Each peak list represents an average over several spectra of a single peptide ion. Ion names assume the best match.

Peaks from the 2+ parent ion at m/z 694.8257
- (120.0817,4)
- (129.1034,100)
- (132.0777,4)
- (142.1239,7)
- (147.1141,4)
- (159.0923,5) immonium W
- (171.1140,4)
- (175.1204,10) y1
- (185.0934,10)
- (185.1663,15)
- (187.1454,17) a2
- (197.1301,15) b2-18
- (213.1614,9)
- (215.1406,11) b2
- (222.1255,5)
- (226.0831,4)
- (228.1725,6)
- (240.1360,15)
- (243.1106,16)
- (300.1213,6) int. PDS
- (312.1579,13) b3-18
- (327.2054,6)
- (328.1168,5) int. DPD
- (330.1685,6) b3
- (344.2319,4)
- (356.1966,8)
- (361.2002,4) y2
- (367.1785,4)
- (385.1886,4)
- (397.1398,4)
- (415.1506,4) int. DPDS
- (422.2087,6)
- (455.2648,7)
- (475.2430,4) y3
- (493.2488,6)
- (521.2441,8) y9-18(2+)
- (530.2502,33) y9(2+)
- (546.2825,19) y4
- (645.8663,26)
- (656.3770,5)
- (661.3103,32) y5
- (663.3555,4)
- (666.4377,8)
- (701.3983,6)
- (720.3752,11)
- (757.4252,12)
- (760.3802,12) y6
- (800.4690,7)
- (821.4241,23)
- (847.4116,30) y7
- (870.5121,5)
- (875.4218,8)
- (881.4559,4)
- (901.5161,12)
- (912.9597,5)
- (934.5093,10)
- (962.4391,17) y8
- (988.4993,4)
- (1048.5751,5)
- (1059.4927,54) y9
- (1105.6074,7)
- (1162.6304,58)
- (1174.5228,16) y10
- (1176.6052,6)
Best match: LTDPDSVDANWR [0.99]
Modifications: none | Theoretical neutral mass: 1387.6368 Da | Intensity explained: 40% | Bonds covered: 10 of 11 | Order not shown by the fragments: L1-T2

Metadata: Biological source: Escherichia coli. Fragmentation was done with HCD.